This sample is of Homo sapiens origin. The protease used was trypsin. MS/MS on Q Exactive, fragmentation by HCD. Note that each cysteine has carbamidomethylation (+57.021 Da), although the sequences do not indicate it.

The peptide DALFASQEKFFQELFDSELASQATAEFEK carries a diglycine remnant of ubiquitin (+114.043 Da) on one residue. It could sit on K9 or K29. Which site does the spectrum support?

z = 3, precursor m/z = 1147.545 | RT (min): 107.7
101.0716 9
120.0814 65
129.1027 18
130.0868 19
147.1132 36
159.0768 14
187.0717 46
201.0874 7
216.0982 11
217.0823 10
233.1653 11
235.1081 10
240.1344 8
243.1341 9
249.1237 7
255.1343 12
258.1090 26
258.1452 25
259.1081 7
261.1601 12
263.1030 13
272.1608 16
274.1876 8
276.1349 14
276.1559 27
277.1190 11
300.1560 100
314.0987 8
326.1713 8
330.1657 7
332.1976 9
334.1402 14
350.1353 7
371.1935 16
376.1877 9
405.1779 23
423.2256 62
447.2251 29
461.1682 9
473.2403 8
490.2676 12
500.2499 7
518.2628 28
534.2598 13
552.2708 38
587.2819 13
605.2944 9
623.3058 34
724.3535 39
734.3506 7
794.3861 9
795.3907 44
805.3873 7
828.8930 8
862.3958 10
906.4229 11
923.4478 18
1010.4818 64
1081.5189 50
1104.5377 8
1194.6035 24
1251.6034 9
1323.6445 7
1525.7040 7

A fit to y3 at 423.2256, y9 at 1010.4818 and y10 at 1081.5189 is obtained with K9 and not with K29. It sits on K9: DALFASQEK(gg)FFQELFDSELASQATAEFEK.

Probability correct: 99%
Explained peaks: immonium Q at 101.0716 | immonium F at 120.0814 | y1-H2O at 129.1027 | y1-NH3 at 130.0868 | y1 at 147.1132 | a2 at 159.0768 | b2 at 187.0717 | internal-AE at 201.0874 | internal-SQ at 216.0982 | internal-SE at 217.0823 | internal-LF-CO at 233.1653 | internal-FD-CO at 235.1081 | internal-EL at 243.1341 | internal-EF-CO at 249.1237 | internal-QE at 258.1090 | y2-H2O at 258.1452 | internal-EF-H2O at 259.1081 | internal-LF at 261.1601 | internal-FD at 263.1030 | a3 at 272.1608 | internal-FQ at 276.1349 | y2 at 276.1559 | internal-EF at 277.1190 | b3 at 300.1560 | internal-SEL at 330.1657 | internal-ALF at 332.1976 | internal-FDS at 350.1353 | internal-QEL at 371.1935 | internal-LFD at 376.1877 | internal-FQE at 405.1779 | y3 at 423.2256 | b4 at 447.2251 | a5 at 490.2676 | b5-H2O at 500.2499 | b5 at 518.2628 | y4-H2O at 534.2598 | y4 at 552.2708 | b6-H2O at 587.2819 | b6 at 605.2944 | y5 at 623.3058 | y6 at 724.3535 | y7 at 795.3907 | b8 at 862.3958 | y8-NH3 at 906.4229 | y8 at 923.4478 | y9 at 1010.4818 | y10 at 1081.5189 | b9 at 1104.5377 | y11 at 1194.6035 | b10 at 1251.6034 | y12 at 1323.6445 | y14 at 1525.7040